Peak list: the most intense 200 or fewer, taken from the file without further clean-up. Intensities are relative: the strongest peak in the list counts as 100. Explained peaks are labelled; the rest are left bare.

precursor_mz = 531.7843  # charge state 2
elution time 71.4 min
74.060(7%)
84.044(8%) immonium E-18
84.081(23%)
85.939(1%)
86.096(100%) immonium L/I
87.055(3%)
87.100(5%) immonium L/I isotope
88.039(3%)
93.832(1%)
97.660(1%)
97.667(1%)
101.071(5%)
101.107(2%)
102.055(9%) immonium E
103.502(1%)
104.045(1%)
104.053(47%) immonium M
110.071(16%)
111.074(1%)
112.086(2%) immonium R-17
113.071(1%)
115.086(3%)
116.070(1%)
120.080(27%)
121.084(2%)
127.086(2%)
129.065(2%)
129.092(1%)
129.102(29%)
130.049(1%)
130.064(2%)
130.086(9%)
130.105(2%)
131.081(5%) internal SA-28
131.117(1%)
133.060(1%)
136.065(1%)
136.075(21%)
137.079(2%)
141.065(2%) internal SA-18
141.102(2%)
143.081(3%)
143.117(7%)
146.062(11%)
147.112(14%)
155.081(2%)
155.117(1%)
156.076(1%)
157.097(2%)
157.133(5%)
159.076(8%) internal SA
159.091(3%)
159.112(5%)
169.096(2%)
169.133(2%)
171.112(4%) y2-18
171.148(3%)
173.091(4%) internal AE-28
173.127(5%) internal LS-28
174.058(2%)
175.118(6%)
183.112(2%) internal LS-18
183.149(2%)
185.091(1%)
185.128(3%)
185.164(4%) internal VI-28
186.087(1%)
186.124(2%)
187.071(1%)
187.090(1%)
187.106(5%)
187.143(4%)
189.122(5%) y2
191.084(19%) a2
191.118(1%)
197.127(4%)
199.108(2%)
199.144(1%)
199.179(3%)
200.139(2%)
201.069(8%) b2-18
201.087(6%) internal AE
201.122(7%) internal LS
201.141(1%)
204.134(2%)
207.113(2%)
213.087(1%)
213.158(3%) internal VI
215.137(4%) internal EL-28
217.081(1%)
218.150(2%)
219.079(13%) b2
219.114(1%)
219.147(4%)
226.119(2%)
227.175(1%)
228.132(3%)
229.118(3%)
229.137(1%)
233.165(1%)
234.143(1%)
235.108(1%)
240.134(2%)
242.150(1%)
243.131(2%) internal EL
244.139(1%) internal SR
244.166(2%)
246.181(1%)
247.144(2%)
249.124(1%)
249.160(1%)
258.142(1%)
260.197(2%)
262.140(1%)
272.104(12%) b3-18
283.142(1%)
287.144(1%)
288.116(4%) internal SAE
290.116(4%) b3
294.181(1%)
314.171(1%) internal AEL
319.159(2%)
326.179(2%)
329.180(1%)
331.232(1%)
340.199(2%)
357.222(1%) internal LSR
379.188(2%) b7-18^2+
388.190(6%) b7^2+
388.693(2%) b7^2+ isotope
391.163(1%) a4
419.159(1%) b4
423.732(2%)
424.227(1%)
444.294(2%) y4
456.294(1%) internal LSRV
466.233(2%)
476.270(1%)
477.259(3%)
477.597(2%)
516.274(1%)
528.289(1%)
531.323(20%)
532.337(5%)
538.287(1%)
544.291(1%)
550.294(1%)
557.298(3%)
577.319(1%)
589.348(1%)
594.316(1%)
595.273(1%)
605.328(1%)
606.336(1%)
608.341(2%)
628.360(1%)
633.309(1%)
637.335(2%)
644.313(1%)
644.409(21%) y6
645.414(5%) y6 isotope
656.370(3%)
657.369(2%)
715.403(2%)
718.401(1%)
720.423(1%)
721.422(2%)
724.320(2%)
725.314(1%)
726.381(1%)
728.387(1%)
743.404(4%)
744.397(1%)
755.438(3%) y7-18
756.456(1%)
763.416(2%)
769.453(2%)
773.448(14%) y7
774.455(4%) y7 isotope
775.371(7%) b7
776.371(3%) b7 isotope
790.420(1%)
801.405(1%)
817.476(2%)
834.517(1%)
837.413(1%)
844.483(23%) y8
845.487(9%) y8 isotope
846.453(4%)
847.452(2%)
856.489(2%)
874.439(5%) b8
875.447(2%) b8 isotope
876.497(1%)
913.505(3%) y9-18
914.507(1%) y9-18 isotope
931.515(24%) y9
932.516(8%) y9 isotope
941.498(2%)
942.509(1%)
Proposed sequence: MSAELSRVIG (0.99)
Chemical formula: C44H79N13O15S | Monoisotopic mass: 1061.5539 Da | Precursor error: +0.1 ppm | Matched intensity: 51% | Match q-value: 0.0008 | Observed mass: 1061.554 Da

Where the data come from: The sample: organism: Homo sapiens; material: dental calculus (archaeological). Digestion: trypsin. Acquisition: HCD on Q Exactive Plus.